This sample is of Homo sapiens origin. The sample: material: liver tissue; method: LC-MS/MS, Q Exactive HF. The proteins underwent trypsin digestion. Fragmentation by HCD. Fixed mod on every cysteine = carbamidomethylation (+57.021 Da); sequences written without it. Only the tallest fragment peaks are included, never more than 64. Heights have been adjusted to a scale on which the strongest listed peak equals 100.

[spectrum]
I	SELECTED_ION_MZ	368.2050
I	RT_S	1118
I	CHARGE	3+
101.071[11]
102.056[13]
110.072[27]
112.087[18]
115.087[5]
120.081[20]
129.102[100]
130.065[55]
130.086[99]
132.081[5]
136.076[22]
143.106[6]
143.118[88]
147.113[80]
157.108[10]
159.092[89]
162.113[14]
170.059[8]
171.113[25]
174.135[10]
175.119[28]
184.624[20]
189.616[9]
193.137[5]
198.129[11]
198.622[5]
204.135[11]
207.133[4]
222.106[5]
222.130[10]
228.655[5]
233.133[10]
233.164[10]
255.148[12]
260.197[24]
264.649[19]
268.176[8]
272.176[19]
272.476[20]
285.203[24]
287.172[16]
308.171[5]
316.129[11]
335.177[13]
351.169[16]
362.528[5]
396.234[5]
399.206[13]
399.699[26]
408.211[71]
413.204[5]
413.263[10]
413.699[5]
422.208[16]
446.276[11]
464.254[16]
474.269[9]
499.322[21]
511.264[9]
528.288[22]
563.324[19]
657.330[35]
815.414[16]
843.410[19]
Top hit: RKQDEWIK 85%
PTMs: none; Chemical formula: C49H79N15O14; Calculated mass: 1101.5931 Da; Share of listed intensity explained: 49%; Cleavages seen: 6 of 7; Order taken from the database: R1-K2
Interpreted peaks:
ion	m/z
y1-H2O	129.102
y1-NH3	130.086
W immonium	159.092
y1	147.113
b5	657.330
b2	285.203
y2	260.197
b4	528.288
b6	843.410
b4²⁺	264.649
R-NH3 immonium	112.087
b6²⁺	422.208
a6	815.414
E immonium	102.056
Q immonium	101.071
b3-H2O²⁺	198.129
y3	446.276
b3	413.263
b4-NH3	511.264
b2-NH3	268.176
b2²⁺	143.106
b6-NH3²⁺	413.699
parent-NH3³⁺	362.528
b3-NH3	396.234
b6-H2O²⁺	413.204
b3-NH3²⁺	198.622
b3²⁺	207.133